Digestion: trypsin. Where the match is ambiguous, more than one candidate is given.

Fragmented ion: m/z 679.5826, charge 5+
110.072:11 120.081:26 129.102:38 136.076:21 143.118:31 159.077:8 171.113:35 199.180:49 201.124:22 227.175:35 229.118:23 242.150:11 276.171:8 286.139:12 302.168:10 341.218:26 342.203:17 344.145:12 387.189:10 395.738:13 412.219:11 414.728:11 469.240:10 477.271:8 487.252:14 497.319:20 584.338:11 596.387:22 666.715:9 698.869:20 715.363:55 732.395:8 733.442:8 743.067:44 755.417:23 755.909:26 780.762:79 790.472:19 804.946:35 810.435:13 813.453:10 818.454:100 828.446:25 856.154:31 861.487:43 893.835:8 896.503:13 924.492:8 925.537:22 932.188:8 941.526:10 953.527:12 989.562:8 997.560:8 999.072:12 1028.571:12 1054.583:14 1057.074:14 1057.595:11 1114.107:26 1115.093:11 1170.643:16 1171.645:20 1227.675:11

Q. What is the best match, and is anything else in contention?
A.
#1 VAASTGIDLLLLDDFKLVINDLTYH[Carbamidomethyl]VRPPK (very likely, 90%)

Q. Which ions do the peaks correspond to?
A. 110.072: imm H; 120.081: imm F; 129.102: y(1)-H2O; 136.076: imm Y; 143.118: a(2); 159.077: internal-AS; 171.113: b(2); 199.180: internal-LL-CO; 201.124: internal-ID-CO; 227.175: internal-LL; 229.118: internal-ID; 242.150: b(3); 276.171: internal-FK; 286.139: internal-GID; 341.218: y(3); 342.203: internal-IDL; 344.145: internal-LDD; 387.189: internal-TGID; 395.738: y(6)^2; 412.219: b(5)-H2O; 469.240: b(6)-H2O; 477.271: y(7)^2; 487.252: b(6); 497.319: y(4); 584.338: y(9)^2; 596.387: y(5); 698.869: y(11)^2; 715.363: b(8); 743.067: y(18)^3; 755.417: y(12)^2; 780.762: y(19)^3; 790.472: y(6); 804.946: y(13)^2; 810.435: b(9)-H2O; 818.454: y(20)^3; 828.446: b(9); 856.154: y(21)^3; 861.487: y(14)^2; 925.537: y(15)^2; 932.188: y(23)^3; 941.526: b(10); 953.527: y(7); 999.072: y(16)^2; 1054.583: y(8); 1114.107: b(21)^2

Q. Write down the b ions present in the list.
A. b2, b3, b6, b8, b9, b10 and b21.

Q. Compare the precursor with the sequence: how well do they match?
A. The error is +1.7 ppm relative to the theoretical m/z of 679.5814.